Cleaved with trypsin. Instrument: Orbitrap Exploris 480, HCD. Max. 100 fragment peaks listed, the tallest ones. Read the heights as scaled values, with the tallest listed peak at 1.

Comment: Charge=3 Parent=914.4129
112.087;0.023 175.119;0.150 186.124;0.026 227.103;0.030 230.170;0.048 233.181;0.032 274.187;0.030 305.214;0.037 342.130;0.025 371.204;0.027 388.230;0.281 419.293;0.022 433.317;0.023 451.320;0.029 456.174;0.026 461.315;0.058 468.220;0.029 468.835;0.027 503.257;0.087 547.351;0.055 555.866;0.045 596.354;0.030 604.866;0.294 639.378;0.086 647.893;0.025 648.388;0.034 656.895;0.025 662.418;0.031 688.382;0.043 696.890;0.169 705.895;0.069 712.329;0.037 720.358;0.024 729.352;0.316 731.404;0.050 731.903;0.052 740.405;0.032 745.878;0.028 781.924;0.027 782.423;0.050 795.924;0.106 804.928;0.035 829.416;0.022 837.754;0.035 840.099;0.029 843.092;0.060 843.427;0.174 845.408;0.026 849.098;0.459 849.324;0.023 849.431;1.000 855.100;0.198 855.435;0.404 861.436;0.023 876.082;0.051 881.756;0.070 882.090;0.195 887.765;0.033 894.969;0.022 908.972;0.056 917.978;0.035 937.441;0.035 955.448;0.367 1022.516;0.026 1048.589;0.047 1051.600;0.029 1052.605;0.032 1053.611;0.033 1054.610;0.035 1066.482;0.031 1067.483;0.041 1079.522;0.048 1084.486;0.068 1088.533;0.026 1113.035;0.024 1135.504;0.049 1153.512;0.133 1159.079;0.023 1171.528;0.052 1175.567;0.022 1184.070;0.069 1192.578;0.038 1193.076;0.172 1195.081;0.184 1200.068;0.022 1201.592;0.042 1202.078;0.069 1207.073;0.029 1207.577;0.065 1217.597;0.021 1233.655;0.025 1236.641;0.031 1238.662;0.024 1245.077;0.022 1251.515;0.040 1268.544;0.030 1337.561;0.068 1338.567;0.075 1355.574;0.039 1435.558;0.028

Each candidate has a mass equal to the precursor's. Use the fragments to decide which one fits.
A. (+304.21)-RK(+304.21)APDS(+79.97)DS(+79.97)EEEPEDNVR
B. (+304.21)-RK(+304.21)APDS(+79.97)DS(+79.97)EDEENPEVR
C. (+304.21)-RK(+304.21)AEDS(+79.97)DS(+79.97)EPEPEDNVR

The answer is C, (+304.21)-RK(+304.21)AEDS(+79.97)DS(+79.97)EPEPEDNVR. Count of matched b and y ions: 6 for A, 3 for B and 11 for C.

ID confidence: 99%
Fragment matches: y8+ (955.448), y6+ (729.352), b5++ (604.866), y3+ (388.230), prec-H3PO4+++ M+1 (882.090), b7-H3PO4++ (696.890), y1+ (175.119), y10-H3PO4+ (1153.512), y4+ (503.257), b6-H3PO4++ (639.378), prec-H3PO4+++ (881.756), y9+ (1084.486), b1+ (461.315), b4++ (547.351), y9-H2O+ M+1 (1067.483), cleaved tag (305.214), y6-NH3+ (712.329), y8-H2O+ (937.441), y9-H2O+ (1066.482), y2+ (274.187), b5-NH3++ (596.354), y11-H3PO4+ (1268.544), b7++ (745.878), y3-NH3+ (371.204), internal-PEDN (456.174), internal-PED (342.130), a1+ (433.317), imm. R-NH3 (112.087)